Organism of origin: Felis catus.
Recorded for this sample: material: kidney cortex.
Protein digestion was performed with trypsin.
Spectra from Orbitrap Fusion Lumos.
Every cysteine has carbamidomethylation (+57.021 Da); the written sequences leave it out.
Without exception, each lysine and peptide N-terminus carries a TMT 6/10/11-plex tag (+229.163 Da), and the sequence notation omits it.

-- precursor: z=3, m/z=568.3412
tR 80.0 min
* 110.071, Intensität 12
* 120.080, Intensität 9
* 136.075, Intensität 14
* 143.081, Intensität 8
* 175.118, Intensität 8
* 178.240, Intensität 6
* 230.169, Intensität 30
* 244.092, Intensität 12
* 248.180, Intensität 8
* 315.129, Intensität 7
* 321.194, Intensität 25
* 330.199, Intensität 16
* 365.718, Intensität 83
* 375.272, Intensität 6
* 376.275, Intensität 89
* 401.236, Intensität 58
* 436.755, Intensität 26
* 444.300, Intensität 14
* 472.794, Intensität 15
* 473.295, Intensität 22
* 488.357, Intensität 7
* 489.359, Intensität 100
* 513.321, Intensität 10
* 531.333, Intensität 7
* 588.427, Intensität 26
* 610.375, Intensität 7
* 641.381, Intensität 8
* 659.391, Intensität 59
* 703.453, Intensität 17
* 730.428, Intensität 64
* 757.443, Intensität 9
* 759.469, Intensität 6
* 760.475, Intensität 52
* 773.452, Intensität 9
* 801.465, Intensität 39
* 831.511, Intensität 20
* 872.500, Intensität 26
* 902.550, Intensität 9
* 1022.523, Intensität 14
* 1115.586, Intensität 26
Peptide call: TISQAAAAGDVIK
P(correct): 99%
Could also be: none close
Modifications: only the fixed ones; Chemical formula: C69[13C]8H133N17[15N]2O23; Theoretical neutral mass: 1702.0031 Da; Matched intensity: 64%; Backbone bonds with an ion: 11 of 12; From protein: Ubiquinol-cytochrome c reductase core protein 2 (UQCRC2, A0ABI7YQ76); Protein positions: 340-352; Taxon: Felis catus; Termini: one end was not made by the enzyme; Order not shown by the fragments: T1-I2
Annotation:
* 110.071, Intensität 12 (none)
* 120.080, Intensität 9 (none)
* 136.075, Intensität 14 (none)
* 143.081, Intensität 8 (internal AA)
* 175.118, Intensität 8 (none)
* 178.240, Intensität 6 (none)
* 230.169, Intensität 30 (whole tag)
* 244.092, Intensität 12 (internal AGD)
* 248.180, Intensität 8 (none)
* 315.129, Intensität 7 (internal AAGD)
* 321.194, Intensität 25 (none)
* 330.199, Intensität 16 (none)
* 365.718, Intensität 83 (none)
* 375.272, Intensität 6 (none)
* 376.275, Intensität 89 (y(1))
* 401.236, Intensität 58 (none)
* 436.755, Intensität 26 (none)
* 444.300, Intensität 14 (b(2))
* 472.794, Intensität 15 (none)
* 473.295, Intensität 22 (none)
* 488.357, Intensität 7 (none)
* 489.359, Intensität 100 (y(2))
* 513.321, Intensität 10 (b(3)-H2O)
* 531.333, Intensität 7 (b(3))
* 588.427, Intensität 26 (y(3))
* 610.375, Intensität 7 (none)
* 641.381, Intensität 8 (b(4)-H2O)
* 659.391, Intensität 59 (b(4))
* 703.453, Intensität 17 (y(4))
* 730.428, Intensität 64 (b(5))
* 757.443, Intensität 9 (none)
* 759.469, Intensität 6 (none)
* 760.475, Intensität 52 (y(5))
* 773.452, Intensität 9 (none)
* 801.465, Intensität 39 (b(6))
* 831.511, Intensität 20 (y(6))
* 872.500, Intensität 26 (b(7))
* 902.550, Intensität 9 (y(7))
* 1022.523, Intensität 14 (none)
* 1115.586, Intensität 26 (b(10))